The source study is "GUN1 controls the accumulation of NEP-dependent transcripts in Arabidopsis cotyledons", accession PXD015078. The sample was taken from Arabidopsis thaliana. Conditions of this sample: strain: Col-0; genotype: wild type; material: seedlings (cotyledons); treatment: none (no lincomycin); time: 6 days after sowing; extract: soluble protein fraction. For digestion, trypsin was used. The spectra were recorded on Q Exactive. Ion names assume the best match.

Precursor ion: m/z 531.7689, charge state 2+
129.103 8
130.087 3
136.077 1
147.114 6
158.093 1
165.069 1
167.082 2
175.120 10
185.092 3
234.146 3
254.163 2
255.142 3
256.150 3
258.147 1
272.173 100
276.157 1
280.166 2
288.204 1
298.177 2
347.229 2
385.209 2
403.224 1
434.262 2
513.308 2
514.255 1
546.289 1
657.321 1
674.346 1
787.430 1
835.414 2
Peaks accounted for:
- 147.114: y1+
- 546.289: y5+
- 674.346: y6+
- 787.430: y7+
- 129.103: y1-H2O+
- 130.087: y1-NH3+
- 657.321: y6-NH3+
- 385.209: y7-H2O++
Interpretation: M[+15.9949]QLQAEQAK
Match confidence: 90%
Chemical formula: C43H75N13O16S; Calculated mass: 1061.5175 Da; Precursor mass error: +5.4 ppm; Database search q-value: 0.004; Residues whose order the peaks leave open: M1-Q2, A5-A8